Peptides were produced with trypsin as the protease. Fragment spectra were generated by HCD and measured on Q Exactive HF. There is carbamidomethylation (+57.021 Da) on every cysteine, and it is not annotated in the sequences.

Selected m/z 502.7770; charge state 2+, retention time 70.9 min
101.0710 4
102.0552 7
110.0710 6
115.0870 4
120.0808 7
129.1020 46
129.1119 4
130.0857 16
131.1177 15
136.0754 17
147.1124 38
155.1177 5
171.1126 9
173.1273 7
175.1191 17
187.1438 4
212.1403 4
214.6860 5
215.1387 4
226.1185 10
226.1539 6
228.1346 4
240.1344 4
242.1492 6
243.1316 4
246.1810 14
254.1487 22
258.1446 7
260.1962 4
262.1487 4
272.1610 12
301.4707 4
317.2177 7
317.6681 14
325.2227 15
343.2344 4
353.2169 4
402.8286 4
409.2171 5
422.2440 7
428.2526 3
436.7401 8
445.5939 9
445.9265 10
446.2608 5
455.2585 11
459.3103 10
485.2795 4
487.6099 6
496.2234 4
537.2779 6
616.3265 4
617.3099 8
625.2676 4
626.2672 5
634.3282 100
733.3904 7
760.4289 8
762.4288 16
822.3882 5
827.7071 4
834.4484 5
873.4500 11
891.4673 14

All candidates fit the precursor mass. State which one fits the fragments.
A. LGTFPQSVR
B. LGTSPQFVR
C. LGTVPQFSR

C; LGTVPQFSR.

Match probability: 0.99
Marked peaks: 101.07 is immonium Q; 120.08 is immonium F; 129.11 is immonium R; 171.11 is b2; 175.12 is y1; 240.13 is int. GTV-H2O; 254.15 is b3-H2O; 258.14 is int. GTV; 262.15 is y2; 272.16 is b3; 317.67 is y5++; 353.22 is b4-H2O; 409.22 is y3; 537.28 is y4; 616.33 is y5-H2O; 617.31 is y5-NH3; 634.33 is y5; 733.39 is y6; 834.45 is y7; 873.45 is y8-H2O; 891.47 is y8